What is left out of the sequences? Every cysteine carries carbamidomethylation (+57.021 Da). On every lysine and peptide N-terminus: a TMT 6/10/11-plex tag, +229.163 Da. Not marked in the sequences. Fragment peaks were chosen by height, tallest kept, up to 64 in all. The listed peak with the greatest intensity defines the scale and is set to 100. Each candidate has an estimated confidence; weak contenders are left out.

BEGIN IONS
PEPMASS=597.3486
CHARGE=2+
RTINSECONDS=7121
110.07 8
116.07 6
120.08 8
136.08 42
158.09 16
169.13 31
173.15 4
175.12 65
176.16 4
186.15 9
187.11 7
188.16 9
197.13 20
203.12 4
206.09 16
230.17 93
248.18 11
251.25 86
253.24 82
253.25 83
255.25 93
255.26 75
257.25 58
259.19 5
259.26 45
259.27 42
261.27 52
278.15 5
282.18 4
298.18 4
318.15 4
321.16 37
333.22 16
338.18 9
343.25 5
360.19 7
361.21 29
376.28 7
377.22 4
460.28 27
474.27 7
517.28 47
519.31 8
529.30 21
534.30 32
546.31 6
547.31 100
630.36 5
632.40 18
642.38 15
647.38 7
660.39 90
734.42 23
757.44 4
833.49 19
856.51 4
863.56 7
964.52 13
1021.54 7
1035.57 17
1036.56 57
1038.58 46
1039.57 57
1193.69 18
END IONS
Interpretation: MVSLPVYR 99%
PTMs: only the fixed ones | Molecular formula: C52[13C]4H93N12[15N]O13S | Cleavages seen: 7 of 7 | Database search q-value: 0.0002 | Protein: Sodium/potassium-transporting ATPase subunit beta-1-interacting protein (MGAL_10B084915, A0A8B6BDA0) | Species: Mytilus galloprovincialis | Neutral mass: 1192.683 Da
Fragment ions: 136.08 is immonium Y | 158.09 is y1-NH3 | 175.12 is y1 | 230.17 is whole tag | 298.18 is int SLP | 321.16 is y2-NH3 | 333.22 is a1 | 338.18 is y2 | 360.19 is int PVY | 361.21 is b1 | 460.28 is b2 | 517.28 is y4-NH3 | 519.31 is a3 | 529.30 is b3-H2O | 534.30 is y4 | 547.31 is b3 | 630.36 is y5-NH3 | 632.40 is a4 | 642.38 is b4-H2O | 647.38 is y5 | 660.39 is b4 | 734.42 is y6 | 757.44 is b5 | 833.49 is y7 | 856.51 is b6 | 1193.69 is precursor

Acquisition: The sample originates from Mytilus galloprovincialis. Sample details: material: oocytes; multiplexed conditions: seawater control, DMSO 1.5 M, ethylene glycol 1.5 M, each cryoprotectant with flash freezing or monitored slow freezing; fraction: 7. Enzyme: trypsin. Run on LTQ Orbitrap Elite.